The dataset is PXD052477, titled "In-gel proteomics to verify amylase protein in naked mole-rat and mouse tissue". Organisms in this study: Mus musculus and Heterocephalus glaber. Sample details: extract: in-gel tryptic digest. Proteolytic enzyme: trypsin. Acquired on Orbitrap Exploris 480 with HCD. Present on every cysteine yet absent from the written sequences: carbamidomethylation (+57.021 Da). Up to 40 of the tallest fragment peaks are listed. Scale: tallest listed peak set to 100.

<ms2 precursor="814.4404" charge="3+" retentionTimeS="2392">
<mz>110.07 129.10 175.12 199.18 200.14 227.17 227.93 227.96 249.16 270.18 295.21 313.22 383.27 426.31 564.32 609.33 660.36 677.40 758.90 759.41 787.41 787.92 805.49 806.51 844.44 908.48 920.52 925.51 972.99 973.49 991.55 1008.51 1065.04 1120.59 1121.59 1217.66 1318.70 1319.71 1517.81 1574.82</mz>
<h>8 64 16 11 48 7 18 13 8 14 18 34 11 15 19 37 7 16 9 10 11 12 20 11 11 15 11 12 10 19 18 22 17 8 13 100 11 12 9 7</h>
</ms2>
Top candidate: AKIIAEGANGPTTPEADKIFLER
Probability: 99%
Close rivals: none in contention
Modified residues: none; Chemical formula: C108H177N29O35; Monoisotopic mass: 2440.2962 Da; Intensity explained: 75%; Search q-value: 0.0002; Measured neutral mass: 2440.299 Da
Identified fragments:
| m/z | ion |
|---|---|
| 175.12 | y1 |
| 199.18 | II-CO internal |
| 200.14 | b2 |
| 227.17 | II internal |
| 295.21 | b3-H2O |
| 313.22 | b3 |
| 426.31 | b4 |
| 564.32 | y4 |
| 609.33 | y10++ |
| 677.40 | y5 |
| 758.90 | y13++ |
| 759.41 | y13++ iso1 |
| 787.41 | y14++ |
| 805.49 | y6 |
| 844.44 | y15++ |
| 908.48 | y17++ |
| 920.52 | y7 |
| 925.51 | b10 |
| 972.99 | y18++ |
| 973.49 | y18++ iso1 |
| 991.55 | y8 |
| 1008.51 | y19++ |
| 1065.04 | y20++ |
| 1120.59 | y9 |
| 1121.59 | y21++ |
| 1217.66 | y10 |
| 1318.70 | y11 |
| 1319.71 | y11 iso1 |